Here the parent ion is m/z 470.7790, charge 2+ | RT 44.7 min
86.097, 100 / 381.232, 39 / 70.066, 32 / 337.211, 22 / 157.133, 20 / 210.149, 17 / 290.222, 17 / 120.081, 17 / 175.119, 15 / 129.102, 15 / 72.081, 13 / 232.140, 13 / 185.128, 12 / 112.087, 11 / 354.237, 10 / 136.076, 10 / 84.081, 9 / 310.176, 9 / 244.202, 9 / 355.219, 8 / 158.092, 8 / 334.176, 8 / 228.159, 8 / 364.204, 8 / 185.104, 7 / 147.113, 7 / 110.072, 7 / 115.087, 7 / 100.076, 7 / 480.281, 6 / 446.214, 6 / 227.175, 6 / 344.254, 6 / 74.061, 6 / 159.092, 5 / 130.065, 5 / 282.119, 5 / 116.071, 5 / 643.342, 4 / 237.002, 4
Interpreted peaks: 86.097 [imm L/I]; 70.066 [imm P]; 157.133 [a2]; 175.119 [y1]; 232.140 [y2]; 185.128 [b2]; 112.087 [imm R-NH3]; 84.081 [imm K-NH3]; 355.219 [b7^2+]; 158.092 [y1-NH3]
Interpretation: LAIKGEPGR
Probability correct: 55%
Measured neutral mass: 939.543 Da

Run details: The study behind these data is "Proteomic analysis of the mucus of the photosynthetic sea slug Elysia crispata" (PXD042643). The origin of the sample is Elysia crispata. Recorded for this sample: material: mucus; time: adult. Digestion of the proteins employed trypsin. How were the spectra acquired? On Q Exactive, using HCD.